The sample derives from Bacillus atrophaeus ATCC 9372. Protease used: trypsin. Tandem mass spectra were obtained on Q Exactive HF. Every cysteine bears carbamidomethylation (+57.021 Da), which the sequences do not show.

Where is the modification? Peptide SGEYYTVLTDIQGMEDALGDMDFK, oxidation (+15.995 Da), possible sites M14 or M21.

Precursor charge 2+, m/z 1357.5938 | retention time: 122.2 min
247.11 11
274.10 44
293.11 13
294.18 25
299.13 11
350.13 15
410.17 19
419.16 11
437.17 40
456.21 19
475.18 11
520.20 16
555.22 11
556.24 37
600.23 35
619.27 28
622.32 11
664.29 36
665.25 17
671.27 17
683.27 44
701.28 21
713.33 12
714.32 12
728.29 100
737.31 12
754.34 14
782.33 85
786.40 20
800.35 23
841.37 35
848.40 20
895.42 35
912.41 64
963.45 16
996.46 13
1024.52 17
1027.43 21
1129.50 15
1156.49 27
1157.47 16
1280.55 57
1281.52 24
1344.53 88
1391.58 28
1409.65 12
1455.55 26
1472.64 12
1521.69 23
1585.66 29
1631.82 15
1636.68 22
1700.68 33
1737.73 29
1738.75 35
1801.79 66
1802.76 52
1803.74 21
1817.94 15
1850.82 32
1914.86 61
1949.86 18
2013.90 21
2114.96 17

Compatible with y(4)+ at 556.24, y(8)+ at 912.41 and b(16)+ at 1802.76: M21. Not compatible: M14. The modification is placed on M21, which gives SGEYYTVLTDIQGMEDALGDM[+15.9949]DFK.

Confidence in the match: 99%
Labelled peaks:
274.10  b(3)+
294.18  y(2)+
350.13  int GEY
419.16  b(4)-H2O+
437.17  b(4)+
556.24  y(4)+
600.23  b(5)+
664.29  y(6)-CH4SO+
671.27  y(5)+
683.27  b(6)-H2O+
701.28  b(6)+
728.29  y(6)+
782.33  b(7)-H2O+
800.35  b(7)+
841.37  y(7)+
895.42  b(8)-H2O+
912.41  y(8)+
996.46  b(9)-H2O+
1027.43  y(9)+
1129.50  b(10)+
1156.49  y(10)+
1344.53  y(12)+
1409.65  b(13)-H2O+
1455.55  y(13)-NH3+
1521.69  y(14)-CH4SO+
1585.66  y(14)+
1700.68  y(15)+
1801.79  y(16)+
1802.76  b(16)+
1914.86  y(17)+
2013.90  y(18)+
2114.96  y(19)+